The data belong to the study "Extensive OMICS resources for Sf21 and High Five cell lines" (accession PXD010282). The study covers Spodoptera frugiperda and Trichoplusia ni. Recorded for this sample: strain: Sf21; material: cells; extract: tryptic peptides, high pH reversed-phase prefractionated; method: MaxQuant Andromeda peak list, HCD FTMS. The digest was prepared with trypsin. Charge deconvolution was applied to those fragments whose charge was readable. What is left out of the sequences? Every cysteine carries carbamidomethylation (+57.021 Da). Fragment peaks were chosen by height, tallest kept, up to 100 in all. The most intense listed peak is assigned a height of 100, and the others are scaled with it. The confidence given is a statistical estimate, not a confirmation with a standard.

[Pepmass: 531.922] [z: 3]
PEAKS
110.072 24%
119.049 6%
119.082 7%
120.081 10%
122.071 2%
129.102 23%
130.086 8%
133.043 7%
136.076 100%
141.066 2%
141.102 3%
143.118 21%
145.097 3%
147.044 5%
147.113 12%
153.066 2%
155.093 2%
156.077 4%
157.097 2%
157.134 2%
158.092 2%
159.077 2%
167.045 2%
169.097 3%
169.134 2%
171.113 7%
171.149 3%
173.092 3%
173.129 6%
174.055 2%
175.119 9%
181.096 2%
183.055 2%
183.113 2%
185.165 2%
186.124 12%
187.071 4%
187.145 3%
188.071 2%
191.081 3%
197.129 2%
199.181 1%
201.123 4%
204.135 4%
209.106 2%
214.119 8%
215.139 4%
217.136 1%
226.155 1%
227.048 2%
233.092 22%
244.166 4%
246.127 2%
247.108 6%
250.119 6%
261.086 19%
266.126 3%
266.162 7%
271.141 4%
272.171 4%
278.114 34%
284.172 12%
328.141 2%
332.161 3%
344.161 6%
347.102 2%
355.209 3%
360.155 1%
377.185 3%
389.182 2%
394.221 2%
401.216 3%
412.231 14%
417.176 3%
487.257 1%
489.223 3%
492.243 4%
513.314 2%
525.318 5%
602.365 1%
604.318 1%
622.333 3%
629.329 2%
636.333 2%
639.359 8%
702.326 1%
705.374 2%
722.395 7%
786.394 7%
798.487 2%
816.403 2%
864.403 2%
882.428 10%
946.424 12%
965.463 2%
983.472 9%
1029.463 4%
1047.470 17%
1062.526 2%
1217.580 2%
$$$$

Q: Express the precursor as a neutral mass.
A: First m/z − 1.00728, then × 3: 1592.744 Da.

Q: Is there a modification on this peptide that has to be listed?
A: Yes, the peptide is modified: oxidation on M8.

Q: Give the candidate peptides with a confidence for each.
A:
1) YNVGITCM[Oxidation]NLGAHK: 99%

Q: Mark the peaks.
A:
| m/z | ion |
|---|---|
| 110.07 | immonium H |
| 129.10 | y1-H2O |
| 130.09 | y1-NH3 |
| 133.04 | immonium C(cam) |
| 136.08 | immonium Y |
| 143.12 | int(GI-CO) |
| 147.11 | y1 |
| 157.10 | int(VG) |
| 171.11 | int(GI) |
| 186.12 | int(NV-CO) |
| 187.15 | int(IT-CO) |
| 197.13 | int(IT-H2O) |
| 214.12 | int(NV) |
| 215.14 | int(IT) |
| 250.12 | a2 |
| 261.09 | b2-NH3 |
| 266.13 | int(GAH) |
| 266.16 | y2-H2O |
| 271.14 | int(NVG) |
| 278.11 | b2 |
| 284.17 | y2 |
| 355.21 | y3 |
| 360.16 | b3-NH3 |
| 377.19 | b3 |
| 394.22 | y4-H2O |
| 412.23 | y4 |
| 417.18 | b4-NH3 |
| 525.32 | y5 |
| 622.33 | y6-NH3 |
| 639.36 | y6 |
| 722.40 | y7-CH4SO |
| 786.39 | y7 |
| 882.43 | y8-CH4SO |
| 946.42 | y8 |
| 983.47 | y9-CH4SO |
| 1029.46 | y9-H2O |
| 1047.47 | y9 |
| 1217.58 | y11 |